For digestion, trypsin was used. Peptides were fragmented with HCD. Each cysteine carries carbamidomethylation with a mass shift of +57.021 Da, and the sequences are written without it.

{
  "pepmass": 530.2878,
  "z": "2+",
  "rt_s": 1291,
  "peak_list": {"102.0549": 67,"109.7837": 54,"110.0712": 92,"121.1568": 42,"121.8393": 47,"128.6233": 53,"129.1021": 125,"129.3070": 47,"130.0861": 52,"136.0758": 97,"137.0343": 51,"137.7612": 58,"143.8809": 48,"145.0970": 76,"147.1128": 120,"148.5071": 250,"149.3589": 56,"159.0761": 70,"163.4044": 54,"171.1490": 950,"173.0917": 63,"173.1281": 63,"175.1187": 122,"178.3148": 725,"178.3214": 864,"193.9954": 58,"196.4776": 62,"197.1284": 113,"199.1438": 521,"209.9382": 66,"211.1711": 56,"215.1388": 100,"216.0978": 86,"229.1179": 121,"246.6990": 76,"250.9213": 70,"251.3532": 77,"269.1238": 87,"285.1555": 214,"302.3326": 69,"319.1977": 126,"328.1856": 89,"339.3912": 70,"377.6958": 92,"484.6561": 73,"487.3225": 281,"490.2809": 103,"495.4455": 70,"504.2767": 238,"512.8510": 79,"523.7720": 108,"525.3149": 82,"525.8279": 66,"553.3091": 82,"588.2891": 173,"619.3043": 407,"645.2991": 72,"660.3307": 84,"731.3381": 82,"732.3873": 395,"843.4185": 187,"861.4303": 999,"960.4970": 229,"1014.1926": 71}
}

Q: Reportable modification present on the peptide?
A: Nope.

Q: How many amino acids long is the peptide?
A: Length: 10 residues.

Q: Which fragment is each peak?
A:
| m/z | ion |
|---|---|
| 147.1128 | y1 |
| 319.1977 | y3 |
| 504.2767 | y5 |
| 619.3043 | y6 |
| 732.3873 | y7 |
| 861.4303 | y8 |
| 960.4970 | y9 |
| 199.1438 | b2 |
| 328.1856 | b3 |
| 129.1021 | y1-H2O |
| 130.0861 | y1-NH3 |
| 843.4185 | y8-H2O |
| 171.1490 | a2 |
| 145.0970 | int. TA-CO |
| 173.0917 | int. TA |
| 229.1179 | int. VE |
| 102.0549 | immonium E |

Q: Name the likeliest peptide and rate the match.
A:
  VVEIDGQTAK, almost certain, 99%

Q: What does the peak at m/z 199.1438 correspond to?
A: Identity of m/z 199.1438: b2 - the first 2 residues (VV), charge 1+.